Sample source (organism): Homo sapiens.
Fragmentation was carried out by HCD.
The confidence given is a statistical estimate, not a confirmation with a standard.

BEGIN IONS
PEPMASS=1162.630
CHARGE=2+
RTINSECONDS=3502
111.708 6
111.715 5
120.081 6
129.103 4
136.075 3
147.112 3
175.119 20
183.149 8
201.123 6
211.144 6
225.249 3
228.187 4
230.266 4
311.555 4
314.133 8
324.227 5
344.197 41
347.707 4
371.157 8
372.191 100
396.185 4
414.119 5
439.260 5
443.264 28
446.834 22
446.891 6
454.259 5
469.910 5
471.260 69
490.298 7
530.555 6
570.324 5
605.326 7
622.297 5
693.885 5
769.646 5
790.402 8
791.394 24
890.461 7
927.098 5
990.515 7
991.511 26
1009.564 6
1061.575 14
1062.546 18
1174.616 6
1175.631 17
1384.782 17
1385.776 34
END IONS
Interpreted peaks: 175.119: y1 +R, 490.298: y4 +TTL, 790.402: y7 +GEN, 990.515: y9 +TV, 1061.575: y10 +A, 1384.782: y13 +PIL, 372.191: b3 +(pyro)-QFI, 471.260: b4 +V, 570.324: b5 +V, 344.197: a3, 443.264: a4, 183.149: int(PI-CO), 201.123: int(TV), 211.144: int(PI), 314.133: int(PTD), 324.227: int(PIL), 371.157: int(GPTD), 120.081: immonium F
Putative peptide: (pyro)-QFIVVGPTDPILATVGENTTLR
Chance of being right: 90%
Backbone bonds with an ion: 9 of 21 | From protein: Butyrophilin subfamily 2 member A1 (BTN2A1, Q7KYR7) | Species: Homo sapiens | Measured neutral mass: 2323.245 Da